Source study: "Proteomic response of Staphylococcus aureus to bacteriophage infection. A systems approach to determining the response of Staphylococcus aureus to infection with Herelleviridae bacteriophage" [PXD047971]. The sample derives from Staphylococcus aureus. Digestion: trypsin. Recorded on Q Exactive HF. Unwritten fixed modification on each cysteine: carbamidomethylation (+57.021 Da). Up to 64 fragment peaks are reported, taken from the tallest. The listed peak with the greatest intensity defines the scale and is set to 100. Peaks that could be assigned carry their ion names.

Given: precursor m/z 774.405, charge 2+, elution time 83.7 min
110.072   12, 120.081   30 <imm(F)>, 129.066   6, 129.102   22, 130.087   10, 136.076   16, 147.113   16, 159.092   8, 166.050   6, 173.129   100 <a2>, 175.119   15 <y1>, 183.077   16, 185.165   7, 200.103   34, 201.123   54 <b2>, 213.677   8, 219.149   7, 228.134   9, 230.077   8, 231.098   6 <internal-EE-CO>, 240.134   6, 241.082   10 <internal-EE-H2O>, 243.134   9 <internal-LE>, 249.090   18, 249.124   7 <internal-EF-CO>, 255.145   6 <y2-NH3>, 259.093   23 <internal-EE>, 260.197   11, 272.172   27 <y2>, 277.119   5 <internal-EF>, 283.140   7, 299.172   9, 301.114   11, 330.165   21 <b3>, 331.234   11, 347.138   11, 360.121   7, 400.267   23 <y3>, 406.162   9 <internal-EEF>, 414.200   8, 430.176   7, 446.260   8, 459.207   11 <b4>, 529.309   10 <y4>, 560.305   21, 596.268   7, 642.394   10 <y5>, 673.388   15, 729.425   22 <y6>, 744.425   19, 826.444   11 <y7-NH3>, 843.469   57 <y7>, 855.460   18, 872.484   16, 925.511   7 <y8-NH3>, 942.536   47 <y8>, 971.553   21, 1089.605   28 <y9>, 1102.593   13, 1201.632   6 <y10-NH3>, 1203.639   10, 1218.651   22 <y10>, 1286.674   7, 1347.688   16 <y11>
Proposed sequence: SLEEFVNSLEKPR, 0.99
Protein match: 6-phosphogluconate dehydrogenase, decarboxylating (gnd, Q931R3)
Location: 55-67
Protein's organism: Staphylococcus aureus
Cleavage: one end was not made by the enzyme
Residues the ladder does not order: S1-L2